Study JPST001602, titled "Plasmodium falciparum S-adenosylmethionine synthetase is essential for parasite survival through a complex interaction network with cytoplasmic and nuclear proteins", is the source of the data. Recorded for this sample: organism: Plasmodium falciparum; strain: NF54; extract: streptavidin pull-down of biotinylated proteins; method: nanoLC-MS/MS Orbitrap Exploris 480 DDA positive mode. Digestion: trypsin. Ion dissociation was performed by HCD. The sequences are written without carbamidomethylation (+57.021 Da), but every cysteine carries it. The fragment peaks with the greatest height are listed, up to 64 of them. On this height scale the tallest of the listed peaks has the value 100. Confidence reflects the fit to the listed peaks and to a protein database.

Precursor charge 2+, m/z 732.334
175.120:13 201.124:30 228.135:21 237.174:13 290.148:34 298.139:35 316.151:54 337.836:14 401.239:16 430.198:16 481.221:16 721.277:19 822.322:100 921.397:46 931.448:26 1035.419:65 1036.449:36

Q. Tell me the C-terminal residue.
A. Arginine (R).

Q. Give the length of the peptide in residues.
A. 13 residues.

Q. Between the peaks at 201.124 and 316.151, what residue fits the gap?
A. The residue matching the gap of 115.027 is aspartate (D), residue mass 115.027.

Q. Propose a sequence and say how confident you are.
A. ISDINVTSNDDDR (high, 99%)

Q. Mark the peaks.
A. 175.120 y1 | 201.124 b2 | 228.135 IN internal | 290.148 y2 | 298.139 b3-18 | 316.151 b3 | 721.277 y6 | 822.322 y7 | 921.397 y8 | 1035.419 y9

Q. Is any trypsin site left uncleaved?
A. No site was missed.

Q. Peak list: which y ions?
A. y1, y2, y6, y7, y8 and y9.

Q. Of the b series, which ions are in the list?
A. b2 and b3.